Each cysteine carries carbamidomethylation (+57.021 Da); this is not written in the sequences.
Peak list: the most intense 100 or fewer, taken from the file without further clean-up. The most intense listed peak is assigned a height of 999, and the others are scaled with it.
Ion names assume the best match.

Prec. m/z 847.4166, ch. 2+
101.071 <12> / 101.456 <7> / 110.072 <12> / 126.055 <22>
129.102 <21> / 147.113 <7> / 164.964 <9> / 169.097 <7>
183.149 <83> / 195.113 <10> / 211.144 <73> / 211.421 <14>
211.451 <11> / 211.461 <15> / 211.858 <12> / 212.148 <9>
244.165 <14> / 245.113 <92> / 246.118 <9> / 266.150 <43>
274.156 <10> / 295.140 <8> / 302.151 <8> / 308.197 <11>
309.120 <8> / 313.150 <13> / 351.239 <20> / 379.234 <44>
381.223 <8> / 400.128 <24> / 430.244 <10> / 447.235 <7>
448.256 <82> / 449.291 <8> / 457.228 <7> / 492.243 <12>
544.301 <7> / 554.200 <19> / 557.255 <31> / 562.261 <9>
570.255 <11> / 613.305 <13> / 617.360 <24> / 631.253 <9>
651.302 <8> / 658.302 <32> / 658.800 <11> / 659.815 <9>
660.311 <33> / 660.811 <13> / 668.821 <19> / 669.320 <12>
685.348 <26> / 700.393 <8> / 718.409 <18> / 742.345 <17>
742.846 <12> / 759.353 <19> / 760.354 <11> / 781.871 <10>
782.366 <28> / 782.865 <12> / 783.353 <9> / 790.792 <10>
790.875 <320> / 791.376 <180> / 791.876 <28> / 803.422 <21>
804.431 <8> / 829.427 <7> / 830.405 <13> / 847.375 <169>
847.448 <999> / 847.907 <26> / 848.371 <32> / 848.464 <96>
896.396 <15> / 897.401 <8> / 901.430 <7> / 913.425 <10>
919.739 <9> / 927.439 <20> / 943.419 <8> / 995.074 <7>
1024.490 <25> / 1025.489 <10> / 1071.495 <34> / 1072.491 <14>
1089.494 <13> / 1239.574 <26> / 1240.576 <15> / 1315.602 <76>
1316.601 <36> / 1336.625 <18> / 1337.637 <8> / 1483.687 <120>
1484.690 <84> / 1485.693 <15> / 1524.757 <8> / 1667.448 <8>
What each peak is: 245.113 y2; 557.255 y5; 685.348 y6; 901.430 y8; 1089.494 y10; 1315.602 y12; 658.302 y12^2; 1483.687 y14; 742.345 y14^2; 790.875 y15^2; 211.144 b2; 308.197 b3; 379.234 b4; 782.366 y7-H2O; 783.353 y7-NH3; 1071.495 y10-H2O; 781.871 y15-H2O^2; 183.149 a2; 351.239 a4; 169.097 int. PA; 195.113 int. PP; 266.150 int. PPA; 295.140 int. PSQ-H2O; 313.150 int. PSQ; 492.243 int. PPAPE; 631.253 int. PESTTD; 101.071 imm(Q); 246.118 y2+i; 658.800 y12^2+i; 742.846 y14^2+i; 791.376 y15^2+i; 791.876 y15^2+2i; 1072.491 y10-H2O+i; 1316.601 y12+i; 1484.690 y14+i; 1485.693 y14+2i
Possible sequences: {"IPPAPESTTDKPSQPE": "confident, 99%"}
Mods: none; Elemental formula: C73H116N18O28; Theoretical neutral mass: 1692.8206 Da; Matched intensity: 42%; Bond coverage: 9 of 15; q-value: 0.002; Protein: Hsc70-interacting protein-like isoform X1 (LOC116288312, A0A6P8H644); Residues: 42-57; Measured neutral mass: 1692.819 Da; Specificity: one end was not made by the enzyme

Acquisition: Sample origin: Actinia fragacea. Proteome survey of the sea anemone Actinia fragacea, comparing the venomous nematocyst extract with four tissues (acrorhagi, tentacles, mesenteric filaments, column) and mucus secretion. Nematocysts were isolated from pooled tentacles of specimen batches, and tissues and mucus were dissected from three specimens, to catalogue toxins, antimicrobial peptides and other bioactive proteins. Experimental condition: extract: SDT buffer protein extract, trypsin digest. Proteolytic enzyme: trypsin. Which instrument and fragmentation? Q Exactive HF and HCD.